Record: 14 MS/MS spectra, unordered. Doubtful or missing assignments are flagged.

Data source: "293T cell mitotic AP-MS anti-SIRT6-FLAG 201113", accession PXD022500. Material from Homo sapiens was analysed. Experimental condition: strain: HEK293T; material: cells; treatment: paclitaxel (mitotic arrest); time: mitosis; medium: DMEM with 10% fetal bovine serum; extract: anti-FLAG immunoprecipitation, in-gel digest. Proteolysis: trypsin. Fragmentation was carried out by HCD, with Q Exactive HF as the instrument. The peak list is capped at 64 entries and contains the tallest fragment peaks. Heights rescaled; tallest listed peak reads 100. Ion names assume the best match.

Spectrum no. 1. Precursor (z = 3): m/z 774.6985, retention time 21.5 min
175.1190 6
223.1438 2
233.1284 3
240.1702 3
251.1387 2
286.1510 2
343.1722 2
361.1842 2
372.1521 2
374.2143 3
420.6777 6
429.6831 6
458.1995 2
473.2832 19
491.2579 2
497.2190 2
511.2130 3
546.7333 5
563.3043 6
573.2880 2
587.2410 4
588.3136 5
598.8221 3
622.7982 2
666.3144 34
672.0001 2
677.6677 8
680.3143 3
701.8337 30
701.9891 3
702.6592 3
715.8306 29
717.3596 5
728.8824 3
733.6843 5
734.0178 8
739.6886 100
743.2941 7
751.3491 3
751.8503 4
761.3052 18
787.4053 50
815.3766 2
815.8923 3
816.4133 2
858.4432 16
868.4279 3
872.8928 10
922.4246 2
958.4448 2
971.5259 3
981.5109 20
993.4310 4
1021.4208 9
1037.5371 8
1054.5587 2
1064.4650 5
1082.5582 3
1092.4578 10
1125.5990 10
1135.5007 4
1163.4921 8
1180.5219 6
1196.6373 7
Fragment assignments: none made
Candidate peptides: no peptide assigned

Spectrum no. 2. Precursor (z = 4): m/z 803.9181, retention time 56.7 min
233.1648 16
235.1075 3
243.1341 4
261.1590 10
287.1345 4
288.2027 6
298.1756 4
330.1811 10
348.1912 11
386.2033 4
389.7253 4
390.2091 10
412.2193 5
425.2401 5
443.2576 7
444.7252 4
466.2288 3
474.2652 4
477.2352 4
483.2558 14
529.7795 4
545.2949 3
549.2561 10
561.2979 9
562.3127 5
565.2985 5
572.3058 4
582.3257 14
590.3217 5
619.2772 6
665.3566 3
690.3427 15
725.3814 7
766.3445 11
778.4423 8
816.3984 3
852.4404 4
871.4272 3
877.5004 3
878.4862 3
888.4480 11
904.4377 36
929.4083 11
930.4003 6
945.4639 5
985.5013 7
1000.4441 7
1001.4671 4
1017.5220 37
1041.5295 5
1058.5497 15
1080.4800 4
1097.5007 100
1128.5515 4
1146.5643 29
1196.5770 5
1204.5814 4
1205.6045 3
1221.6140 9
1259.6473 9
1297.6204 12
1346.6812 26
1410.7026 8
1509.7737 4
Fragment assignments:
- y_3, 390.2091
- y_5, 619.2772
- y_6, 766.3445
- y_7, 929.4083
- y_8, 1000.4441
- y_9, 1097.5007
- y_9²⁺, 549.2561
- y_10, 1196.5770
- y_11, 1297.6204
- y_12, 1410.7026
- y_13, 1509.7737
- y_9-NH3, 1080.4800
- b_7-CH4SO, 725.3814
- b_8-CH4SO, 888.4480
- b_10-CH4SO, 1058.5497
- internal-TVP, 298.1756
- internal-AYL, 348.1912
- internal-EAYL, 477.2352
Candidate peptides: {"M(ox)KEIAEAYLGGKVHSAVITVPAYFNDSQR as its M+2 isotope": 0.85, "another sequence or form": 0.15}

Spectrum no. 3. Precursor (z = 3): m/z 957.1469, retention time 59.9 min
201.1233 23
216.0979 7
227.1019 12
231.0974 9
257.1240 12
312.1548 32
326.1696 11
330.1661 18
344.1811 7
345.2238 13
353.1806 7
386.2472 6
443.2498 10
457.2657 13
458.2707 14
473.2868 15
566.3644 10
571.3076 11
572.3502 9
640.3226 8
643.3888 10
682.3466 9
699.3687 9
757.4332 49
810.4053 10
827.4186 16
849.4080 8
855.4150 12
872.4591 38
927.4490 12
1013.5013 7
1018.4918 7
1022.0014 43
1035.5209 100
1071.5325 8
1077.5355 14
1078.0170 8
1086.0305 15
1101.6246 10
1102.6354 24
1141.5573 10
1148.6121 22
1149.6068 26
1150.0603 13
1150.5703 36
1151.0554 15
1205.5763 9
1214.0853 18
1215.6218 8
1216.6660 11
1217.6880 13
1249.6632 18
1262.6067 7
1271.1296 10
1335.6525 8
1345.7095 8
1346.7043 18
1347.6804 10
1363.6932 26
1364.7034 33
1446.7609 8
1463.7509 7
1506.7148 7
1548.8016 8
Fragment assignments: none made
Candidate peptides: unidentified

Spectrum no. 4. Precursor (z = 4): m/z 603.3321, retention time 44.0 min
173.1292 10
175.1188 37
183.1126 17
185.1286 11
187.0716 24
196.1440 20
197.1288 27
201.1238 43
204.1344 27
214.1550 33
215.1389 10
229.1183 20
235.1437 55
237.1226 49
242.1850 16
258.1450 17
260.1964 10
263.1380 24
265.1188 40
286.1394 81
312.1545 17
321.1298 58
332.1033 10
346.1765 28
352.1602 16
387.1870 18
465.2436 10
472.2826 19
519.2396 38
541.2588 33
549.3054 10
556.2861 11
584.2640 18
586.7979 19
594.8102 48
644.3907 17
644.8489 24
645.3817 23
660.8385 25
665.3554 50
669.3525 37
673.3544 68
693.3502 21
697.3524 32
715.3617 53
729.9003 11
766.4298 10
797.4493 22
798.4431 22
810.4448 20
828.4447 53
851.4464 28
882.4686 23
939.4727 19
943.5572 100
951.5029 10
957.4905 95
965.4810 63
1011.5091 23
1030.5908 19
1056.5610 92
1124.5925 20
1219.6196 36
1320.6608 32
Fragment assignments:
- y_8, 943.5572
- y_8²⁺, 472.2826
- y_9, 1030.5908
- y_12²⁺, 644.8489
- y_13²⁺, 673.3544
- y_14²⁺, 729.9003
- b_2, 263.1380
- b_5, 584.2640
- b_6, 697.3524
- b_7, 810.4448
- a_2, 235.1437
Candidate peptides: {"YVASYLLAALGGNSSPSAK(cam)DIKK": 0.15, "YVASYLLAALGGNSSPSAKDIK(cam)K": 0.10, "YVASYLLAALGGNSSPSAKDIKK(cam)": 0.05, "YVASYLLAALGGNSSPSAKD(cam)IKK": 0.05, "another sequence or form": 0.65}
Same sequence; the site is what is uncertain.

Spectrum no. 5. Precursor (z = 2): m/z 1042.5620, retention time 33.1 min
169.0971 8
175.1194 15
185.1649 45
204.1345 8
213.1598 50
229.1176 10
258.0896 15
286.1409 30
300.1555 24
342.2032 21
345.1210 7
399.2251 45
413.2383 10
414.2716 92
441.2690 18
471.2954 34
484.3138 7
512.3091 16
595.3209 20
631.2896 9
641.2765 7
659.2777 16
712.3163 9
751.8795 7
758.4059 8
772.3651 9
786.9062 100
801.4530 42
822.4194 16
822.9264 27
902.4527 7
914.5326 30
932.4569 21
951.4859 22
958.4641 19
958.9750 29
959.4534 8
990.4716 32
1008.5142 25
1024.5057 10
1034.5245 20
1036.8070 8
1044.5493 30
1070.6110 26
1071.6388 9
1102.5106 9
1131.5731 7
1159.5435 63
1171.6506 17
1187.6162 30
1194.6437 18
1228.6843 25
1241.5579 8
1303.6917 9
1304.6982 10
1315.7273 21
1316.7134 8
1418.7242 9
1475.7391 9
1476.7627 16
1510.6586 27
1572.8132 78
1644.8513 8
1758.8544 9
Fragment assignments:
- y_4, 414.2716
- y_7, 801.4530
- y_8, 914.5326
- y_10, 1070.6110
- y_11, 1171.6506
- y_12, 1228.6843
- y_13, 1315.7273
- y_14, 1475.7391
- y_15, 1572.8132
- y_15²⁺, 786.9062
- y_16²⁺, 822.4194
- y_17, 1758.8544
- b_2, 213.1598
- b_4, 441.2690
- b_5, 512.3091
- a_2, 185.1649
- a_5, 484.3138
- internal-AP, 169.0971
- internal-LD, 229.1176
- internal-PC(cam), 258.0896
- internal-LDA, 300.1555
- internal-LLD, 342.2032
- internal-PC(cam)S, 345.1210
- internal-LLDA, 413.2383
- y_16²⁺ isotope, 822.9264
Candidate peptides: {"VLLDAPC(cam)SGTGVISK(cam)DPAVK": 0.45, "VLLDAPC(cam)SGTGVISKD(cam)PAVK": 0.25, "another sequence or form": 0.30}
Same sequence; the site is what is uncertain.

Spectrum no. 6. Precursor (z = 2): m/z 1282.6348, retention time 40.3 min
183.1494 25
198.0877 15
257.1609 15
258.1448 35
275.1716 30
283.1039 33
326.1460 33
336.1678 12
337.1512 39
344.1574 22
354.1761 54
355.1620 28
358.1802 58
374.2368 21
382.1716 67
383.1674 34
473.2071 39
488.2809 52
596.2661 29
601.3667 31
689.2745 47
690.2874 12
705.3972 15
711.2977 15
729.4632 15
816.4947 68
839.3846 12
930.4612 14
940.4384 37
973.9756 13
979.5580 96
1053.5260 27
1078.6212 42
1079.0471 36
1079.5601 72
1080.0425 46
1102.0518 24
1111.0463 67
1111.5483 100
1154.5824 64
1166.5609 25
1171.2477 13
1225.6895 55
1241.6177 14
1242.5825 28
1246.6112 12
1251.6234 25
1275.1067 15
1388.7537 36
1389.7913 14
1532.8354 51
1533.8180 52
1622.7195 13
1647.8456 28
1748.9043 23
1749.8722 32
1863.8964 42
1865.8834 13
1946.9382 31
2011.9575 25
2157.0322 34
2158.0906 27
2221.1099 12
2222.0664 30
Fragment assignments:
- y_2, 275.1716
- y_3, 374.2368
- y_4, 488.2809
- y_5, 601.3667
- y_6, 729.4632
- y_7, 816.4947
- y_8, 979.5580
- y_9, 1078.6212
- y_10, 1225.6895
- y_11, 1388.7537
- y_13, 1532.8354
- y_14, 1647.8456
- y_15, 1748.9043
- b_3, 344.1574
- y_2-H2O, 257.1609
- y_2-NH3, 258.1448
- y_18-NH3²⁺, 1053.5260
- y_19-NH3²⁺, 1102.0518
- b_2-H2O, 198.0877
- b_3-H2O, 326.1460
- internal-PIM(ox), 358.1802
Candidate peptides: {"NTQPIM(ox)NTN(deam)GSYFVYSKLNVQK as its M+1 isotope": 0.90}

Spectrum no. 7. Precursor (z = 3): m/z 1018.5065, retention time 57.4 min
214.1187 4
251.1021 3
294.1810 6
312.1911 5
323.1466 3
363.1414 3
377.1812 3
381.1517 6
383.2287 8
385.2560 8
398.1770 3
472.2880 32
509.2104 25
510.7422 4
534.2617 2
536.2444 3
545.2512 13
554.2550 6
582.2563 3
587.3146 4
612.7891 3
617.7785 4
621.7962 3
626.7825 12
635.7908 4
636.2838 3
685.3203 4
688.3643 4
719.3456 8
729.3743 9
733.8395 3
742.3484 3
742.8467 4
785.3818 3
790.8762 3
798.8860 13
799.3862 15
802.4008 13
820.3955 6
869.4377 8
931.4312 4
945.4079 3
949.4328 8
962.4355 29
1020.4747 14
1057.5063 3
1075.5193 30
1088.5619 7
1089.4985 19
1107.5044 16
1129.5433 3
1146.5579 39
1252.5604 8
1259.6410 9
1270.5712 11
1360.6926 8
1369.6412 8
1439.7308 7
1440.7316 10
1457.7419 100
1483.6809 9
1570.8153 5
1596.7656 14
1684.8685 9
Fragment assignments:
- y_3, 385.2560
- y_4, 472.2880
- y_5, 587.3146
- y_6, 688.3643
- y_7, 802.4008
- y_8, 962.4355
- y_9, 1075.5193
- y_10, 1146.5579
- y_11, 1259.6410
- y_12, 1360.6926
- y_13, 1457.7419
- y_13²⁺, 729.3743
- y_14, 1570.8153
- y_15, 1684.8685
- b_3, 381.1517
- b_4, 509.2104
- b_6, 719.3456
- b_7, 820.3955
- b_8, 949.4328
- b_9, 1020.4747
- b_9²⁺, 510.7422
- b_10, 1107.5044
- b_10²⁺, 554.2550
- b_11, 1270.5712
- b_11²⁺, 635.7908
- b_12, 1369.6412
- b_12²⁺, 685.3203
- b_13, 1483.6809
- b_13²⁺, 742.3484
- b_14, 1596.7656
- b_14²⁺, 798.8860
- y_7-NH3, 785.3818
- y_8-NH3, 945.4079
- y_9-H2O, 1057.5063
- y_13-H2O, 1439.7308
- b_3-H2O, 363.1414
- b_8-H2O, 931.4312
- b_10-H2O, 1089.4985
- b_10-H2O²⁺, 545.2512
- b_11-H2O, 1252.5604
- b_11-H2O²⁺, 626.7825
- internal-VN, 214.1187
- internal-SY, 251.1021
- internal-PLT-H2O, 294.1810
- internal-PLT, 312.1911
- internal-H(cam)Q, 323.1466
- internal-YVN, 377.1812
- internal-PTIA, 383.2287
- b_13²⁺ isotope, 742.8467
- b_14²⁺ isotope, 799.3862
- y_13-H2O isotope, 1440.7316
Candidate peptides: {"ADH(cam)QPLTEASYVNLPTIALC(cam)NTDSPLR": 0.30, "(cam)-ADHQPLTEASYVNLPTIALC(cam)NTDSPLR": 0.30, "AD(cam)HQPLTEASYVNLPTIALC(cam)NTDSPLR": 0.10, "another sequence or form": 0.30}
Same sequence; the site is what is uncertain.

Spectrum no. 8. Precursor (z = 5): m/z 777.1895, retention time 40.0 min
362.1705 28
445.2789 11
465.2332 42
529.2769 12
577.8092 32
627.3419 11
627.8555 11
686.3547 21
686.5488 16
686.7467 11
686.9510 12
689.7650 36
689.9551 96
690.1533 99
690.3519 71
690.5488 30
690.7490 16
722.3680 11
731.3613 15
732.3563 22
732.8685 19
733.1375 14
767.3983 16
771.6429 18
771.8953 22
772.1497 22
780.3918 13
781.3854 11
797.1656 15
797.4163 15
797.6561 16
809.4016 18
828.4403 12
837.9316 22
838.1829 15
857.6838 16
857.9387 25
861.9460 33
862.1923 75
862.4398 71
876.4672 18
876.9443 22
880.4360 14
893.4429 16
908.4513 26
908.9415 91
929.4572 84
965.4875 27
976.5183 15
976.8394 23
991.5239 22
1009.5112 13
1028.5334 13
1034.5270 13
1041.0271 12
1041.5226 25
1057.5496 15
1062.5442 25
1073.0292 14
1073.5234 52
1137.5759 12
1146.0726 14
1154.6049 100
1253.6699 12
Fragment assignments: none made
Candidate peptides: unidentified

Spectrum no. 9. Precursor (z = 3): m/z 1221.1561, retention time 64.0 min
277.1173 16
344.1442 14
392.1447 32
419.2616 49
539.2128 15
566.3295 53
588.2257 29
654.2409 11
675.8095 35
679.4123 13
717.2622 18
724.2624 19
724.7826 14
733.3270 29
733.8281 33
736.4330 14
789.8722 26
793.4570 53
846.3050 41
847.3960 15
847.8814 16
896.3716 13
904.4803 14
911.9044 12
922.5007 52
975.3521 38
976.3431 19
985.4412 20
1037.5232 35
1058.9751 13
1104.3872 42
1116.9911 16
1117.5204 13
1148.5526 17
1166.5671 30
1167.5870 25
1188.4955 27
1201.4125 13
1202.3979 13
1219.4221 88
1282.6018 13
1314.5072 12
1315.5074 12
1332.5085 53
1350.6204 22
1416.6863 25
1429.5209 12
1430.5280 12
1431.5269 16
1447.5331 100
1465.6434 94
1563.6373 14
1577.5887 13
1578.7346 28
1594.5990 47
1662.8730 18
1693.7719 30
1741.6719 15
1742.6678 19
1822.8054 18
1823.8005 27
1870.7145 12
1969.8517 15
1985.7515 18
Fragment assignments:
- y_4, 419.2616
- y_5, 566.3295
- y_6, 679.4123
- y_7, 736.4330
- y_8, 793.4570
- y_9, 922.5007
- y_10, 1037.5232
- y_11, 1166.5671
- y_16²⁺, 896.3716
- b_5, 588.2257
- b_6, 717.2622
- b_7, 846.3050
- b_8, 975.3521
- b_9, 1104.3872
- b_10, 1219.4221
- b_11, 1332.5085
- b_12, 1447.5331
- b_12²⁺, 724.2624
- b_13, 1594.5990
- b_14, 1741.6719
- b_15, 1870.7145
- b_16, 1985.7515
- y_9-H2O, 904.4803
- y_11-H2O, 1148.5526
- y_13-H3PO4, 1350.6204
- y_13-H3PO4²⁺, 675.8095
- y_14-H3PO4, 1465.6434
- y_14-H3PO4²⁺, 733.3270
- y_15-H3PO4, 1578.7346
- y_15-H3PO4²⁺, 789.8722
- y_16-H3PO4, 1693.7719
- y_17-H3PO4, 1822.8054
- y_17-H3PO4²⁺, 911.9044
- y_18-H3PO4, 1969.8517
- y_18-H3PO4²⁺, 985.4412
- y_19-H3PO4²⁺, 1058.9751
- b_10-H2O, 1201.4125
- b_10-NH3, 1202.3979
- b_11-H2O, 1314.5072
- b_12-H2O, 1429.5209
- b_13-NH3, 1577.5887
- parent-H3PO4³⁺, 1188.4955
- internal-FE, 277.1173
- internal-DID, 344.1442
- internal-FED, 392.1447
- internal-DFFE, 539.2128
- y_14-H3PO4²⁺ isotope, 733.8281
- b_11-H2O isotope, 1315.5074
- b_12-H2O isotope, 1430.5280
- b_12-H2O 2nd isotope, 1431.5269
- b_14 isotope, 1742.6678
- y_17-H3PO4 isotope, 1823.8005
Candidate peptides: {"KDDNDEEEEDIDFFEDIDS(ph)DEDEGGLFGSKK": 0.98}

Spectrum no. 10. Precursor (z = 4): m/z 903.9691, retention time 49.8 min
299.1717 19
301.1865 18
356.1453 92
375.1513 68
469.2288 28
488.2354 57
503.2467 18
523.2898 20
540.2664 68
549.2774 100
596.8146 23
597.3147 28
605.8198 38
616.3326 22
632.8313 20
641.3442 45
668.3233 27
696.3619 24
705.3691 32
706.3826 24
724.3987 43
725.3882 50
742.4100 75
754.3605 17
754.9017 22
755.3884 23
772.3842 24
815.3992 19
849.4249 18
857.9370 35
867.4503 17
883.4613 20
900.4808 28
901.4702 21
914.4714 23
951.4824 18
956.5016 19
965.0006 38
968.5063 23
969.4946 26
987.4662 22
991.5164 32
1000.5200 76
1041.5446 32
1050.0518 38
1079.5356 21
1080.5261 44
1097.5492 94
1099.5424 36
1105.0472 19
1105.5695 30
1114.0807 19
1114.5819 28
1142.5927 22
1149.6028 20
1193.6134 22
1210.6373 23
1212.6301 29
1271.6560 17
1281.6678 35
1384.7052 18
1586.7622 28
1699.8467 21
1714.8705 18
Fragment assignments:
- b_7, 742.4100
- b_9, 968.5063
- b_10, 1097.5492
- b_10²⁺, 549.2774
- b_11, 1210.6373
- b_11²⁺, 605.8198
- b_12, 1281.6678
- b_12²⁺, 641.3442
- b_13²⁺, 705.3691
- b_14²⁺, 754.9017
- b_5-NH3, 523.2898
- b_7-H2O, 724.3987
- b_7-NH3, 725.3882
- b_9-NH3, 951.4824
- b_10-H2O, 1079.5356
- b_10-NH3, 1080.5261
- b_11-NH3, 1193.6134
- b_11-H2O²⁺, 596.8146
- b_12-NH3²⁺, 632.8313
- b_13-H2O²⁺, 696.3619
- internal-AQV, 299.1717
- internal-PEE, 356.1453
- internal-PEEI, 469.2288
- internal-PEEIA, 540.2664
- internal-PEEIAQ, 668.3233
- b_11-H2O²⁺ isotope, 597.3147
Candidate peptides: {"QSKPVTTPEEIAQVATISANGDK(cam)EIGNIISDAMK": 0.10, "QSKPVTTPEEIAQVATISANGDKEIGNIISDAM(cam)K": 0.10, "QSKPVTTPEEIAQVATISANGDKEIGNIISD(cam)AMK": 0.05, "QSKPVTTPEEIAQVATISANGD(cam)KEIGNIISDAMK": 0.05, "another sequence or form": 0.70}
Same sequence; the site is what is uncertain.

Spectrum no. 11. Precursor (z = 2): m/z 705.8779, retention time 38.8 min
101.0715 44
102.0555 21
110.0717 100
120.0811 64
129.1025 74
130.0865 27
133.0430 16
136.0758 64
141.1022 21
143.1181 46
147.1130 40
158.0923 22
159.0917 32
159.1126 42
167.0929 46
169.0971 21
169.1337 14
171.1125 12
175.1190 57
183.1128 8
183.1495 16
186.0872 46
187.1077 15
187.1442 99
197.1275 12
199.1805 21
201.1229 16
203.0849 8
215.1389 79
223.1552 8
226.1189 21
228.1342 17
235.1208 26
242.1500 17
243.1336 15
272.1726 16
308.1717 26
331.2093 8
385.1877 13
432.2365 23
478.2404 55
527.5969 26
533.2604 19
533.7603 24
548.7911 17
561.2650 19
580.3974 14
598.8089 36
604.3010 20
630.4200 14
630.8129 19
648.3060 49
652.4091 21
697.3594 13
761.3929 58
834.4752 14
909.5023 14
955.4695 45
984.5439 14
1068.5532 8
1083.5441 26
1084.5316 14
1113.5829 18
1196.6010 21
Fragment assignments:
- y_1, 175.1190
- y_3, 432.2365
- y_5, 648.3060
- y_6, 761.3929
- y_7, 955.4695
- y_7²⁺, 478.2404
- y_8, 1083.5441
- y_9, 1196.6010
- y_9²⁺, 598.8089
- b_2, 215.1389
- y_1-NH3, 158.0923
- y_8-H2O²⁺, 533.2604
- y_8-NH3²⁺, 533.7603
- b_2-H2O, 197.1275
- a_2, 187.1442
- parent-NH3²⁺, 697.3594
- internal-LS-H2O, 183.1128
- internal-LS, 201.1229
- internal-LQ, 242.1500
- internal-H(cam)L, 308.1717
- Q immonium, 101.0715
- E immonium, 102.0555
- H immonium, 110.0717
- W immonium, 159.0917
Candidate peptides: {"TILQH(cam)LSEAWR": 0.90}

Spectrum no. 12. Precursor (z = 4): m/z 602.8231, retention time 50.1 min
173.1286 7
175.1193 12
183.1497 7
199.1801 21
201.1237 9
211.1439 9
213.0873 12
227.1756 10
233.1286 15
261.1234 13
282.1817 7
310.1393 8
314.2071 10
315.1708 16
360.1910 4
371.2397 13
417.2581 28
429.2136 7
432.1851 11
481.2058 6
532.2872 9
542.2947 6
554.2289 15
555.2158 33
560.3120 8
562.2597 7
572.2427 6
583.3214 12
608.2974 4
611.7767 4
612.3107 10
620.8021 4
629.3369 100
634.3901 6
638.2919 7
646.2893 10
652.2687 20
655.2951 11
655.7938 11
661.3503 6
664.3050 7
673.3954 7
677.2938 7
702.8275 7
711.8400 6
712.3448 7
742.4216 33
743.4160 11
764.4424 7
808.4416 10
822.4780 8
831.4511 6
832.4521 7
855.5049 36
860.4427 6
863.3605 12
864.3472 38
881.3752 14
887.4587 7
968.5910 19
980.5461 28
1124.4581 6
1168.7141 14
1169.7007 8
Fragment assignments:
- y_1, 175.1193
- y_3, 417.2581
- y_4, 532.2872
- y_5, 629.3369
- y_5²⁺, 315.1708
- y_6, 742.4216
- y_7, 855.5049
- y_8, 968.5910
- y_10, 1168.7141
- y_11²⁺, 634.3901
- y_13²⁺, 764.4424
- b_5, 572.2427
- b_8, 881.3752
- b_12²⁺, 664.3050
- y_5-NH3, 612.3107
- b_5-H2O, 554.2289
- b_5-NH3, 555.2158
- b_6-NH3, 652.2687
- b_8-H2O, 863.3605
- b_8-NH3, 864.3472
- b_8-H2O²⁺, 432.1851
- b_9-NH3²⁺, 481.2058
- b_10-NH3, 1124.4581
- b_11-H2O²⁺, 611.7767
- b_12-H2O²⁺, 655.2951
- b_13-H2O²⁺, 711.8400
- internal-SL-CO, 173.1286
- internal-LP-CO, 183.1497
- internal-LL-CO, 199.1801
- internal-SL, 201.1237
- internal-LP, 211.1439
- internal-DP, 213.0873
- internal-LL, 227.1756
- internal-PY-CO, 233.1286
- internal-PY, 261.1234
- internal-DPP, 310.1393
- internal-SLL, 314.2071
- internal-PYV, 360.1910
- internal-PYVSL, 560.3120
- internal-PYVSLL, 673.3954
- b_12-H2O²⁺ isotope, 655.7938
- b_13-H2O²⁺ isotope, 712.3448
Candidate peptides: {"QN(deam)GRDPPDPYVSLLLLPDKNR": 0.99}

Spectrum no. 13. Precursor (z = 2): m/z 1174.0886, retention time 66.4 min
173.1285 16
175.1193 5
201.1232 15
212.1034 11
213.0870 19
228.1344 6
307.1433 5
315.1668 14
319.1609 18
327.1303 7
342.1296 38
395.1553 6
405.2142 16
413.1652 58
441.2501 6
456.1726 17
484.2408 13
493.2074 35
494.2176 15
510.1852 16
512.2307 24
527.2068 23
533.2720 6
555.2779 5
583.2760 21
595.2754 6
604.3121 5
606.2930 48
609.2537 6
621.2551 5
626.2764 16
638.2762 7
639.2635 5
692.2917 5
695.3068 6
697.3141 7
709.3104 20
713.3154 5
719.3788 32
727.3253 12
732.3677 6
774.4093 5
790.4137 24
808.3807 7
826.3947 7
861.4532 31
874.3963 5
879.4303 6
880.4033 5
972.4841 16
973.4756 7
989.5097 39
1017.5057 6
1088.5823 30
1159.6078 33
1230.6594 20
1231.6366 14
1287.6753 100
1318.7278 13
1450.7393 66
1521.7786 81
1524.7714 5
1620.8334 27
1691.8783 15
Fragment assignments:
- y_3, 319.1609
- y_6, 719.3788
- y_7, 790.4137
- y_8, 861.4532
- y_9, 989.5097
- y_10, 1088.5823
- y_11, 1159.6078
- y_12, 1230.6594
- y_13, 1287.6753
- y_14, 1450.7393
- y_15, 1521.7786
- y_16, 1620.8334
- y_17, 1691.8783
- b_2, 201.1232
- b_3, 315.1668
- b_7, 727.3253
- b_8, 826.3947
- y_9-NH3, 972.4841
- b_6-H2O, 638.2762
- b_6-NH3, 639.2635
- b_7-H2O, 709.3104
- b_8-H2O, 808.3807
- b_9-H2O, 879.4303
- b_9-NH3, 880.4033
- a_2, 173.1285
- internal-NP, 212.1034
- internal-PD, 213.0870
- internal-IN, 228.1344
- internal-NPD, 327.1303
- internal-PDE, 342.1296
- internal-AVAY, 405.2142
- internal-PDEA, 413.1652
- internal-NPDE, 456.1726
- internal-PDEAVA, 583.2760
Candidate peptides: {"SINPDEAVAYGAAVQAAVLM(cam)GDK": 0.70, "another sequence or form": 0.30}

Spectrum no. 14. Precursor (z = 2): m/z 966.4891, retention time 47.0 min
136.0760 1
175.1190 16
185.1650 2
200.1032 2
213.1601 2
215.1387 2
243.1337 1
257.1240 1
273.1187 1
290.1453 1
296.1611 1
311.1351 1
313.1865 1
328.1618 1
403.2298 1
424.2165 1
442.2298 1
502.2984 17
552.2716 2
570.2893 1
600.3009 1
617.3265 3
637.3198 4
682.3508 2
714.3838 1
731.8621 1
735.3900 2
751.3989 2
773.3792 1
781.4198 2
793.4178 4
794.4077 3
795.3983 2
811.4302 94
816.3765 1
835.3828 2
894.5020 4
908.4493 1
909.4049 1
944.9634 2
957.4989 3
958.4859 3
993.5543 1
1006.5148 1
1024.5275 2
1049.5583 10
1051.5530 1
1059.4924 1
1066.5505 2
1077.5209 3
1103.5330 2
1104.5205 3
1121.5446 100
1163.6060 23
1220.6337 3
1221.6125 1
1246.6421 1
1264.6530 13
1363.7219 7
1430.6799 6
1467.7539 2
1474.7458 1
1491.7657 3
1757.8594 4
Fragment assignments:
- y_1, 175.1190
- y_2, 290.1453
- y_3, 403.2298
- y_4, 502.2984
- y_5, 617.3265
- y_6, 714.3838
- y_7, 811.4302
- y_10²⁺, 570.2893
- b_2, 213.1601
- b_10, 1006.5148
- b_11, 1121.5446
- b_14, 1430.6799
- b_17, 1757.8594
- y_2-NH3, 273.1187
- y_5-NH3, 600.3009
- y_7-NH3, 794.4077
- y_8-H2O, 908.4493
- y_15-NH3²⁺, 816.3765
- b_11-H2O, 1103.5330
- b_11-NH3, 1104.5205
- a_2, 185.1650
- internal-TL, 215.1387
- internal-PPDVLD, 637.3198
Candidate peptides: {"VLAGETLSVNDPPDVLDR + a sodium ion in place of a proton (+21.982 Da) (site open)": 0.90}